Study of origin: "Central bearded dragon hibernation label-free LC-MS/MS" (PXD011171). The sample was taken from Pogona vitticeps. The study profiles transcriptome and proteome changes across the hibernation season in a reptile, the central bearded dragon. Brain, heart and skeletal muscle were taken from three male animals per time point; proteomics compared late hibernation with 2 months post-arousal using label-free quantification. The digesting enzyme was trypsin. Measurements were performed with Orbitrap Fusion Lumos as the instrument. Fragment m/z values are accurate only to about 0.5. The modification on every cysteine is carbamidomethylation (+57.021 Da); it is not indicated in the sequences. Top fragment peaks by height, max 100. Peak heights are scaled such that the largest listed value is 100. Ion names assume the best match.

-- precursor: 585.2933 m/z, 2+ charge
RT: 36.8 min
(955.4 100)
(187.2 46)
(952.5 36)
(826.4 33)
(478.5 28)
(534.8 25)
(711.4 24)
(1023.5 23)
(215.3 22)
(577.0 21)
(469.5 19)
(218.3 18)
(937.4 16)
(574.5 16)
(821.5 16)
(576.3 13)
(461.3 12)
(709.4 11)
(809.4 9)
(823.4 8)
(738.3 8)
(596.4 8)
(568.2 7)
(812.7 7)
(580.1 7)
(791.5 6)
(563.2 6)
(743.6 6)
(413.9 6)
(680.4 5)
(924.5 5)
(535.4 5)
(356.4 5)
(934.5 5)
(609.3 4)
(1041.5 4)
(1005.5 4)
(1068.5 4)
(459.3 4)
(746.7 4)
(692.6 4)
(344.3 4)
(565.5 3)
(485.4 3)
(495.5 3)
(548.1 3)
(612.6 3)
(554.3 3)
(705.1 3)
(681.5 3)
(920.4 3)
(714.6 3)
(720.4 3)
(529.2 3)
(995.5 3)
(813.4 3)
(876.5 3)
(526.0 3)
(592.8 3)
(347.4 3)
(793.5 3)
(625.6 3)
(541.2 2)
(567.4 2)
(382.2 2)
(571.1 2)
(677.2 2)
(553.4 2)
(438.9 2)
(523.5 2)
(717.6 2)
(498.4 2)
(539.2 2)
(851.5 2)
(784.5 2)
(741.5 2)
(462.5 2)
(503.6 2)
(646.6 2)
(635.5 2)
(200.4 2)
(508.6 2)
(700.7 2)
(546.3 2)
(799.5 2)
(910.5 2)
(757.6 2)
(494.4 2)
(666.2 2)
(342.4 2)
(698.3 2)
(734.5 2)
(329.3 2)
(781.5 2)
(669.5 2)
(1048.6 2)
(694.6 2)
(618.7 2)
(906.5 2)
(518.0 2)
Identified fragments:
mz,ion
187.2,a2
215.3,b2
218.3,y2
344.3,b3
459.3,b4
461.3,y4
462.5,y4+i
469.5,y8-H2O(2+)
478.5,y8(2+)
534.8,y9(2+)
574.5,y5
576.3,parent-H2O(2+)
596.4,b5
709.4,b6
711.4,y6
809.4,y7-NH3
823.4,b7
826.4,y7
924.5,a8
934.5,b8-H2O
937.4,y8-H2O
952.5,b8
955.4,y8
1005.5,b9-H2O
1023.5,b9
1068.5,y9
Likeliest peptide: TLEDHLNEAK
How sure: near certain, 99%
Mods: none
Calculated monoisotopic mass: 1168.5724 Da
Error: -0.3 ppm
Matched intensity: 66%
Backbone bonds with an ion: 9 of 9
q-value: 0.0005
Source protein: Myosin-15 isoform X1 (MYH15, A0ABM5FX89)
Protein's organism: Pogona vitticeps
Residues whose order the peaks leave open: none